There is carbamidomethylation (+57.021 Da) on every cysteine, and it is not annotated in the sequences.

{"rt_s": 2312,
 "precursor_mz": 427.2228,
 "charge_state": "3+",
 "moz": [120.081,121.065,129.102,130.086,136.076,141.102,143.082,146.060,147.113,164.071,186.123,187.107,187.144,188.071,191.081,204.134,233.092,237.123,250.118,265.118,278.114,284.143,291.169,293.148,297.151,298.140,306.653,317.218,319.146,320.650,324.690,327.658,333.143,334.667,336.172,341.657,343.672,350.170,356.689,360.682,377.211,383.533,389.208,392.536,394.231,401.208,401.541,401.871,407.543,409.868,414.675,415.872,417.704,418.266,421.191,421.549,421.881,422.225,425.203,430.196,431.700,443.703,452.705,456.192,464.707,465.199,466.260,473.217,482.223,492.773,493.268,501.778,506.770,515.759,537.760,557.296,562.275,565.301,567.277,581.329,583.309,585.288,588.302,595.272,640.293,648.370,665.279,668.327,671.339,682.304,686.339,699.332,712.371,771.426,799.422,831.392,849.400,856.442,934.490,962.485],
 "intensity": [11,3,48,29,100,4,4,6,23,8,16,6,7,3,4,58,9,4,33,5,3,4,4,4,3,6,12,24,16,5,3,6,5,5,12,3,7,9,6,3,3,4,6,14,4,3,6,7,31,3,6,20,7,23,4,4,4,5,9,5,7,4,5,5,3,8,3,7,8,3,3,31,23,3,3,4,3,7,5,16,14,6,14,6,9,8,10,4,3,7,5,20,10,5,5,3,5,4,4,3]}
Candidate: NYARGHYTIGK
How sure: confident, 99%
Modifications: none | Formula: C57H86N18O16 | Calculated mass: 1278.6469 Da | Intensity explained: 55% | Termini: one end was not made by the enzyme | Order not shown by the fragments: R4-G5
Annotated peaks: y1-18 at 129.102; y1-17 at 130.086; immonium Y at 136.076; y1 at 147.113; y2-18 at 186.123; y2-17 at 187.107; y2 at 204.134; internal YT-28 at 237.123; a2 at 250.118; internal YT at 265.118; b2 at 278.114; y5^2+ at 291.169; y3 at 317.218; b6-17^2+ at 341.657; b6^2+ at 350.170; y10^3+ at 389.208; y4 at 418.266; prec-17^3+ at 421.549; prec-17^3+ 13C at 421.881; internal ARGH at 422.225; b7^2+ at 431.700; y8^2+ at 466.260; b8-18^2+ at 473.217; b8^2+ at 482.223; y9-18^2+ at 492.773; y9-17^2+ at 493.268; y9^2+ at 501.778; b5 at 562.275; b10^2+ at 567.277; y5 at 581.329; y10^2+ at 583.309; a6 at 671.339; b6-17 at 682.304; b6 at 699.332

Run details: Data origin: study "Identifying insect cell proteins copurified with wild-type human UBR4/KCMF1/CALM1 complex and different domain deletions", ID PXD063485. Species sampled: Trichoplusia ni. Conditions of this sample: strain: High Five cells; material: purified recombinant human UBR4/KCMF1/CALM1 complex with copurified insect proteins; extract: HisTrap affinity and size-exclusion purification. Digest: trypsin. Instrument: Orbitrap Exploris 480, HCD.